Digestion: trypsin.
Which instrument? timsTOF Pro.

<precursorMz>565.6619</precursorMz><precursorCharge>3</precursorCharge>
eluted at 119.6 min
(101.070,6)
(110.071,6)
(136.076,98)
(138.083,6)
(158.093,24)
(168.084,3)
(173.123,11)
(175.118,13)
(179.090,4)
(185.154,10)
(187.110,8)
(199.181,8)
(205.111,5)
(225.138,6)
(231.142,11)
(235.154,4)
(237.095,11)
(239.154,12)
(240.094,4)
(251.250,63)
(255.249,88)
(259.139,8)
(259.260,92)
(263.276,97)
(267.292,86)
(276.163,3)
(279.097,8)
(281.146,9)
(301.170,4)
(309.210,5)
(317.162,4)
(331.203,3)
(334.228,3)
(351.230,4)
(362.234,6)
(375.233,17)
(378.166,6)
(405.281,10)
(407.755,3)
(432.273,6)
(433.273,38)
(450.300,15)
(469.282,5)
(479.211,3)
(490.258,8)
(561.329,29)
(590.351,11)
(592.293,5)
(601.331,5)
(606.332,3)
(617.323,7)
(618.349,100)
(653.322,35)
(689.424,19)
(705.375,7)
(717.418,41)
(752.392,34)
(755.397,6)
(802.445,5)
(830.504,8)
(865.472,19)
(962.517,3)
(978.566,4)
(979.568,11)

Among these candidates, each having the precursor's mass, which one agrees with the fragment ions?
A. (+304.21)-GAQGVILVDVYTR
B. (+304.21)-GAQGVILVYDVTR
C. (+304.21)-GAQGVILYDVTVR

The peptide is (+304.21)-GAQGVILVYDVTR (B).

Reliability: 99%
Interpreted peaks: 618.349: b(4), 136.076: imm(Y), 717.418: b(5), 433.273: b(2), 653.322: y(5), 752.392: y(6), 561.329: b(3), 158.093: y(1)-NH3, 689.424: a(5), 865.472: y(7), 375.233: y(3), 175.118: y(1), 590.351: a(4), 405.281: a(2), 259.139: y(2)-NH3, 830.504: b(6), 279.097: int YD, 490.258: y(4), 101.070: imm(Q), 362.234: b(1), 378.166: int VYD, 978.566: y(8), 276.163: y(2), 479.211: int YDVT